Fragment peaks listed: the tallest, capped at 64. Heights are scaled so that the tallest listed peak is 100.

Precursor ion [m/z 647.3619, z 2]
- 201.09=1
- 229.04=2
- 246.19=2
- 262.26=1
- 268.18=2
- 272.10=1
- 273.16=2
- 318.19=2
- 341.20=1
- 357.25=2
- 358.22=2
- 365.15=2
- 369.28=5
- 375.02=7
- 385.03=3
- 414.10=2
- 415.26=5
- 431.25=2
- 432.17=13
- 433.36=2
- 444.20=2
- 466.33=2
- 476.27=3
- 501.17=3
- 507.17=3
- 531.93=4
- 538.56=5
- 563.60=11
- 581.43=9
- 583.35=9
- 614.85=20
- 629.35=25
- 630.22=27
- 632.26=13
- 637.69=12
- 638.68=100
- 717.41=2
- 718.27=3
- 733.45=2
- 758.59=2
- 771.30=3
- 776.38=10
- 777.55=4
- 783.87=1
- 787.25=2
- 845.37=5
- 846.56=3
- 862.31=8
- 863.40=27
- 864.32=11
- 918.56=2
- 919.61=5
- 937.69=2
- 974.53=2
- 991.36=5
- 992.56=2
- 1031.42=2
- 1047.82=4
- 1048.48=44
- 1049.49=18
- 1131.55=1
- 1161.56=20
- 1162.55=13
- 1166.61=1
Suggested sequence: K[+4.0251]LGQSESQGPPR[+6.0201] - 0.99
Modifications: a SILAC label on K1 and a heavy SILAC label on R12; Mass error: +0.8 ppm; Bonds covered: 7 of 11; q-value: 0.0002; Observed mass: 1292.709 Da
Peaks accounted for: 246.19 b2, 375.02 y3, 415.26 y4-NH3, 431.25 b4, 432.17 y4, 433.36 y4 M+1, 501.17 b5-NH3, 581.43 y11++, 629.35 b6-H2O or y6-H2O, 630.22 b6-NH3 or y6-NH3, 638.68 prec-H2O++, 717.41 b7-NH3, 776.38 y7, 777.55 y7 M+1, 862.31 b8, 863.40 y8, 864.32 y8 M+1, 919.61 b9, 974.53 y9-NH3, 991.36 y9, 992.56 y9 M+1, 1031.42 y10-NH3, 1048.48 y10, 1049.49 y10 M+1, 1161.56 y11, 1162.55 y11 M+1

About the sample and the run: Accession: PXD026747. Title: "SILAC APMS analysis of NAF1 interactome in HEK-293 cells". Biological source: Homo sapiens. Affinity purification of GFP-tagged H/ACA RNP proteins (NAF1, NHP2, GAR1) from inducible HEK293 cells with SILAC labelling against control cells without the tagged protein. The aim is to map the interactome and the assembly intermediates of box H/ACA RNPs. Recorded for this sample: strain: Flp-In T-REx 293; material: cells; time: 3 h induction. Peptides were generated by digestion with trypsin. The measurements were made on LTQ Orbitrap Elite. Fragments were measured at unit resolution, so match them within 0.5 m/z.